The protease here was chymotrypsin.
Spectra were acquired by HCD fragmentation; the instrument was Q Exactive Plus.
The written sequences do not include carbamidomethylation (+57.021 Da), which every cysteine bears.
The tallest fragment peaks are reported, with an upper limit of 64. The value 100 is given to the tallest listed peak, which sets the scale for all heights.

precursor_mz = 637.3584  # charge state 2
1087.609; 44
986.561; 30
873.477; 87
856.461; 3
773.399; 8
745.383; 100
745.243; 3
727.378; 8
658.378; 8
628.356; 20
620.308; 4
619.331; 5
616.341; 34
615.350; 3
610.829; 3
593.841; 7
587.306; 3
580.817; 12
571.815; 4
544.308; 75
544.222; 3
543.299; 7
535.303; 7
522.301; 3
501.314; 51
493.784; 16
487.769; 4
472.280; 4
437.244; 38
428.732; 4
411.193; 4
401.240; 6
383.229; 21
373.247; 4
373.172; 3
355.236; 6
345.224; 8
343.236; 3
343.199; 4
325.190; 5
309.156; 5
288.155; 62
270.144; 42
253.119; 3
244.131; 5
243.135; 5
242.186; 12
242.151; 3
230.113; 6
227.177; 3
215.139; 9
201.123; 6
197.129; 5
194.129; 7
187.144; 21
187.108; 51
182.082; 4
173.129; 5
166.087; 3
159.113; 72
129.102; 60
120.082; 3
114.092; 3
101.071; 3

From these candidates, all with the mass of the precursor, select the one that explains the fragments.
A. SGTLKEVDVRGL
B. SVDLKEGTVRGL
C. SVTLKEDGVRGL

C: SVTLKEDGVRGL. The counts of b and y ions that match are 6 for A, 7 for B and 18 for C.

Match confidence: 99%
What each peak is:
- y1-H2O, 114.092
- a2, 159.113
- internal VT-CO, 173.129
- b2, 187.108
- internal TL-CO, 187.144
- internal TL-H2O, 197.129
- internal VT, 201.123
- internal TL, 215.139
- internal LK, 242.186
- b3-H2O, 270.144
- b3, 288.155
- internal TLK, 343.236
- y3, 345.224
- internal KED, 373.172
- b4-H2O, 383.229
- b4, 401.240
- y8-NH3++, 428.732
- y8++, 437.244
- internal TLKE, 472.280
- y9++, 493.784
- y5, 501.314
- y10-H2O++, 535.303
- b10++, 543.299
- y10++, 544.308
- b11++, 571.815
- y11++, 593.841
- y6, 616.341
- parent-H2O++, 628.356
- b6, 658.378
- y7-H2O, 727.378
- y7, 745.383
- b7, 773.399
- y8, 873.477
- y9, 986.561
- y10, 1087.609